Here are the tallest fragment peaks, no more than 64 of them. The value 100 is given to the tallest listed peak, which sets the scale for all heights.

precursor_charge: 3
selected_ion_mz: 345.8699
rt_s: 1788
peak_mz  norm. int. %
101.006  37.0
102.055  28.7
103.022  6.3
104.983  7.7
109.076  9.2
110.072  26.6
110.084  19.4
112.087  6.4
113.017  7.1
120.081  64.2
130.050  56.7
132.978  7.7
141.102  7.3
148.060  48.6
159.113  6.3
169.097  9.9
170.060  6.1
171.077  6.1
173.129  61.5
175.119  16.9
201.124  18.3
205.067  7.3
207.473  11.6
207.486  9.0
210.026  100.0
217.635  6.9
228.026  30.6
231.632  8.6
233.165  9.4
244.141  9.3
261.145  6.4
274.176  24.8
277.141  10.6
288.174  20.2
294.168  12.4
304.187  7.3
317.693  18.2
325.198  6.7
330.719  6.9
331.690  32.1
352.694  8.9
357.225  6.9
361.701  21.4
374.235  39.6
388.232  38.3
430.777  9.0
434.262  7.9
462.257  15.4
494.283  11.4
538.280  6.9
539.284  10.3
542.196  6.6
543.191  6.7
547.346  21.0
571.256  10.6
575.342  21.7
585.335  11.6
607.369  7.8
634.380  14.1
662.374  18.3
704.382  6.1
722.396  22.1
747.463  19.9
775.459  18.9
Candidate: LSLHRPALE
How sure: near certain, 99%
Other candidates: none close
Calculated mass: 1034.5873 Da
Error: +0.6 ppm
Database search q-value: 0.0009
Observed mass: 1034.588 Da
Marked peaks: 102.055 Imm-E, 110.072 Imm-H, 112.087 Imm-R-NH3, 130.050 y_1-H2O, 148.060 y_1, 173.129 a_2, 201.124 b_2, 261.145 y_2, 304.187 b_5^2, 325.198 int RPA, 352.694 y_6-H2O^2, 361.701 y_6^2, 388.232 b_7^2, 462.257 int HRPA, 494.283 int SLHR, 585.335 y_5, 607.369 b_5, 704.382 y_6-H2O, 722.396 y_6, 747.463 a_7, 775.459 b_7

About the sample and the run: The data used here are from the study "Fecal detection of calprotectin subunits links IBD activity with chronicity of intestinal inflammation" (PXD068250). In terms of species, the sample is from Homo sapiens. Enzymatic digestion was performed using trypsin. Note that the data were acquired on Orbitrap Eclipse with HCD fragmentation.